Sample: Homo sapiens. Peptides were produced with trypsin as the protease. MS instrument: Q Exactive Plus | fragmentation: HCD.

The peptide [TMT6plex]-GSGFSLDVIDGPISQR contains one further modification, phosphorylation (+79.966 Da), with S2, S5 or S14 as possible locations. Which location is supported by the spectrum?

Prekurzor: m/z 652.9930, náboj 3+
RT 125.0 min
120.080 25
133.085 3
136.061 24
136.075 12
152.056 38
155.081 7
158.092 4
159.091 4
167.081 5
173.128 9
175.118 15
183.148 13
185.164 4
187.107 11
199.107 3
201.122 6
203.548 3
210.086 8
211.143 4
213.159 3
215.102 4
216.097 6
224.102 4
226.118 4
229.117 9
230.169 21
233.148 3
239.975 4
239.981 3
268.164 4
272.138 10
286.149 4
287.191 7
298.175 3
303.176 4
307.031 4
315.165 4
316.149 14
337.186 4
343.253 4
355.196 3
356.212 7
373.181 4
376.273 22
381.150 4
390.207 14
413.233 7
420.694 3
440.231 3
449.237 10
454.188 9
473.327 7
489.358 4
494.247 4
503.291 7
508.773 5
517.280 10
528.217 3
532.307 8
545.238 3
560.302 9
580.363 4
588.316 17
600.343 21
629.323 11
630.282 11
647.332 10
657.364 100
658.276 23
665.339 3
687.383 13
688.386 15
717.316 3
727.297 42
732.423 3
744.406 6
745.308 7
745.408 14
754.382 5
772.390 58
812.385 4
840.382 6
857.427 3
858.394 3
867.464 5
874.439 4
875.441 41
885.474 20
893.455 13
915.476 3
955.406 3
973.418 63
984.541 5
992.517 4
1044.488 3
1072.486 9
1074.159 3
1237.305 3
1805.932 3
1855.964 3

Supporting ion data: b(2) at 454.188 and b(4) at 658.276. Fit: S2, not S5. S2 accounts for y(6) at 657.364, y(7) at 772.390 and b(7) at 973.418, which S14 cannot do. The residue carrying it is S2: [TMT6plex]-GS[Phospho]GFSLDVIDGPISQR.

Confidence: near certain
Interpreted peaks: 120.080 (imm(F)); 155.081 (internal-GP); 158.092 (y(1)-NH3); 173.128 (internal-SL-CO); 175.118 (y(1)); 183.148 (internal-PI-CO); 185.164 (internal-VI-CO); 187.107 (internal-DV-CO); 201.122 (internal-SL); 211.143 (internal-PI); 213.159 (internal-VI); 215.102 (internal-DV); 216.097 (internal-SQ); 229.117 (internal-LD); 230.169 (cleaved tag); 268.164 (internal-GPI); 286.149 (y(2)-NH3); 287.191 (b(1)); 298.175 (internal-PIS); 303.176 (y(2)); 316.149 (internal-SLD); 355.196 (internal-GPIS); 356.212 (b(2)-H3PO4); 373.181 (y(3)-NH3); 390.207 (y(3)); 413.233 (b(3)-H3PO4); 454.188 (b(2)); 503.291 (y(4)); 560.302 (b(4)-H3PO4); 600.343 (y(5)); 630.282 (a(4)); 647.332 (b(5)-H3PO4); 657.364 (y(6)); 658.276 (b(4)); 717.316 (a(5)); 727.297 (b(5)-H2O); 745.308 (b(5)); 754.382 (y(7)-H2O); 772.390 (y(7)); 840.382 (b(6)-H2O); 858.394 (b(6)); 867.464 (y(8)-H2O); 875.441 (b(7)-H3PO4); 885.474 (y(8)); 955.406 (b(7)-H2O); 973.418 (b(7)); 984.541 (y(9)); 1044.488 (a(8)); 1072.486 (b(8))